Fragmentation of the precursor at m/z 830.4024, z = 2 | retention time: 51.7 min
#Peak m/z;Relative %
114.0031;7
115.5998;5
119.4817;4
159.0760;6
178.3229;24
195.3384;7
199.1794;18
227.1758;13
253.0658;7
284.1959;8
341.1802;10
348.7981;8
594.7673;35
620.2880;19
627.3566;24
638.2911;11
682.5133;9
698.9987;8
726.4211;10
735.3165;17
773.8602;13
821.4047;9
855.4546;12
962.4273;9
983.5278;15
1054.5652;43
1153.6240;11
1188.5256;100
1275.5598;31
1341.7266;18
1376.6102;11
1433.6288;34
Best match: ILGTSPENIDMAENR (0.99)
Modified residues: none
Formula: C68H114N20O26S
Precursor mass error: -1.9 ppm
Explained intensity: 60%
Backbone bonds with an ion: 8 of 14
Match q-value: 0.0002
Precursor neutral mass: 1658.790 Da
Order not shown by the fragments: P6-E7, N8-I9, M11-R15
Explained peaks:
159.08 → internal-GT
199.18 → a2+
227.18 → b2+
284.20 → b3+
594.77 → y10++
620.29 → y5+
638.29 → y11++
735.32 → y6+
773.86 → y14++
821.40 → precursor-H2O++
962.43 → y8+
1188.53 → y10+
1275.56 → y11+
1376.61 → y12+
1433.63 → y13+

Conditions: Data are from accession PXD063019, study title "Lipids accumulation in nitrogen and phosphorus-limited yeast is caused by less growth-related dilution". Species in the dataset: Yarrowia lipolytica and Rhodotorula toruloides. Conditions of this sample: strain: IFO0880; material: cells; method: label-free data-dependent acquisition, Orbitrap Fusion Lumos. Proteins were proteolysed with trypsin. MS2 fragmentation method: HCD.